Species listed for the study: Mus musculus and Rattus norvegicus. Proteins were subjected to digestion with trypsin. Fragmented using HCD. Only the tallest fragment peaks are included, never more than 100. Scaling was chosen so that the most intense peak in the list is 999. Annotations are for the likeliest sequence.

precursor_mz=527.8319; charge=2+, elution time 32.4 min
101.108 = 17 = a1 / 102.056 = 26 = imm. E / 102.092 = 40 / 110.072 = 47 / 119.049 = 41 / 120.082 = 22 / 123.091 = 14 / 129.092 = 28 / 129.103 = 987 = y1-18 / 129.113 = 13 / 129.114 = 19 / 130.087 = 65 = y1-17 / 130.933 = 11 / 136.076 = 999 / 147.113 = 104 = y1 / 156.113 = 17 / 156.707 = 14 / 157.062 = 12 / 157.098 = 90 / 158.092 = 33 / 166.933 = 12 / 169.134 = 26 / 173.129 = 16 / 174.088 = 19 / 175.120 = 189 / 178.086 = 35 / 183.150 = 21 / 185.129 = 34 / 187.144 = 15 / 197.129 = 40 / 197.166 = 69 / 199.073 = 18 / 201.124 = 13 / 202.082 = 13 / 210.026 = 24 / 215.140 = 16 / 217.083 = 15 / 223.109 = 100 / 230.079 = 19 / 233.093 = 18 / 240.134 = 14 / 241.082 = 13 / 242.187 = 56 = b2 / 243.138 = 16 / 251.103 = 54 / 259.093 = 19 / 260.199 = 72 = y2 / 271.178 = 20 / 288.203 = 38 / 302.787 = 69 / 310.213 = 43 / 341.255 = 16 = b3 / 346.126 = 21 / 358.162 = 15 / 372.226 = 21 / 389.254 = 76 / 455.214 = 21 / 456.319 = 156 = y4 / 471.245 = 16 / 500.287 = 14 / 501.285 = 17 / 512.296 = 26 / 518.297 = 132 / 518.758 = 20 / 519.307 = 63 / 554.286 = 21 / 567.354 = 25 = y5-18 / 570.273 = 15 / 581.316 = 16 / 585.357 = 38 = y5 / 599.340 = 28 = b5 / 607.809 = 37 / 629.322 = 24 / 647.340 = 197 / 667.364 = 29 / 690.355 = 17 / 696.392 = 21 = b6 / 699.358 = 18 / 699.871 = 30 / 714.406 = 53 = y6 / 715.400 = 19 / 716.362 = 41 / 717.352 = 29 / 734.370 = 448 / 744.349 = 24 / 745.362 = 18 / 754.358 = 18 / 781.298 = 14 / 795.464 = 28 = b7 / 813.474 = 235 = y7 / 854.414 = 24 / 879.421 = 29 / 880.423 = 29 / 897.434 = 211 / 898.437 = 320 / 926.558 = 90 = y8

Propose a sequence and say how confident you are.
KIVEEPVLK (0.99)

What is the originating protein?
Phosphatidylinositol 4-kinase alpha (Pi4ka, E9Q3L2, Mus musculus), residues 341 to 349 (other genes whose proteins hold it: 1).

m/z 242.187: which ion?
m/z 242.187 is labelled b2, which refers to the first 2 residues (KI), charge 1+.